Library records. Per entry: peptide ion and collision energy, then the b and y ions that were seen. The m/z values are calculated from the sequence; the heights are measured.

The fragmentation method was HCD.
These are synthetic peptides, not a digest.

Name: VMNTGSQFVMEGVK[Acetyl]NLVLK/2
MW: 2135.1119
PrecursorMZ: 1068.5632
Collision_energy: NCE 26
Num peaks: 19
147.113 7 y1
231.116 6 b2
260.197 29 y2
345.159 9 b3
359.265 26 y3
446.207 7 b4
586.392 8 y5
718.319 15 b7
756.498 35 y6
865.387 19 b8
912.588 43 y8
953.509 6 y17^2
964.456 23 b9
1041.630 47 y9
1172.671 100 y10
1271.739 62 y11
1418.808 38 y12
1546.866 8 y13
1690.920 16 y15

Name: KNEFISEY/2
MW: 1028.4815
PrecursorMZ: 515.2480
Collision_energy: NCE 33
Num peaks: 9
182.081 100 y1
243.145 7 b2
311.124 3 y2
372.188 12 b3
398.156 5 y3
519.256 24 b4
632.340 26 b5
719.372 12 b6
848.415 14 b7

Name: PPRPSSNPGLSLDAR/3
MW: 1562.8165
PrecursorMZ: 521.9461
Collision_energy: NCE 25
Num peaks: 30
175.119 4 y1
246.156 70 y2
281.153 2 y5^2
311.669 2 b6^2
337.695 4 y6^2
351.214 4 b3
361.183 14 y3
368.690 35 b7^2
414.732 92 y8^2
417.217 10 b8^2
445.728 76 b9^2
471.754 2 y9^2
474.267 23 y4
502.270 44 b10^2
515.270 3 y10^2
535.299 1 b5
545.786 15 b11^2
561.299 100 y5
602.328 3 b12^2
607.312 1 y12^2
622.331 5 b6
659.841 52 b13^2
674.383 36 y6
685.363 5 y13^2
731.405 31 y7
733.889 59 y14^2
736.374 75 b7
828.457 40 y8
890.448 19 b9
1003.532 3 b10

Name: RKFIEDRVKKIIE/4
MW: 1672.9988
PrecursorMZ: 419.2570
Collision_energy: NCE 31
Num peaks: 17
143.105 4 b2^2
148.060 100 y1
216.640 10 b3^2
261.145 15 y2
285.203 14 b2
432.272 15 b3
434.266 21 b10^3
471.961 51 b11^3
500.811 12 y8^2
509.656 43 b12^3
565.332 44 y9^2
586.849 14 b9^2
621.874 20 y10^2
650.896 37 b10^2
674.398 9 b5
695.409 5 y11^2
707.438 19 b11^2

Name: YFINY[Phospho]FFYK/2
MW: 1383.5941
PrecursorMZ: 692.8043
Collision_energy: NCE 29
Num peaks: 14
147.113 5 y1
310.176 8 y2
311.139 48 b2
424.223 3 b3
457.245 8 y3
537.738 10 y7^2
604.313 11 y4
611.273 5 y8^2
781.296 2 b5
847.343 18 y5
928.364 3 b6
961.386 76 y6
1074.470 100 y7
1221.538 16 y8

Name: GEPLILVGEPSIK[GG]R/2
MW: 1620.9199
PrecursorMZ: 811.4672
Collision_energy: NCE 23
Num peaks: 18
175.119 3 y1
284.124 4 b3
397.208 12 b4
417.257 3 y2
510.292 33 b5
613.367 3 y10^2
617.373 2 y4
623.376 35 b6
714.426 45 y5
718.435 58 y12^2
722.445 49 b7
779.466 10 b8
843.468 14 y6
900.490 100 y7
908.509 24 b9
999.558 43 y8
1112.642 46 y9
1225.726 9 y10

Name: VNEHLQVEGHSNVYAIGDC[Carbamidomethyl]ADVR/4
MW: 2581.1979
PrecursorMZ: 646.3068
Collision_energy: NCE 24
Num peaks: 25
175.119 2 y1
274.187 13 y2
310.645 8 y5^2
368.158 4 y6^2
389.214 7 y3
396.669 8 y7^2
453.211 12 y8^2
460.251 11 y4
481.904 1 b13^3
536.258 3 b14^3
559.938 5 b15^3
593.304 1 b5
620.282 15 y5
621.288 4 y17^3
672.818 10 b12^2
722.352 63 b13^2
735.309 15 y6
792.331 60 y7
803.884 39 b14^2
839.403 100 b15^2
895.945 8 b16^2
905.415 8 y8
924.455 3 b17^2
976.452 4 y9
981.969 3 b18^2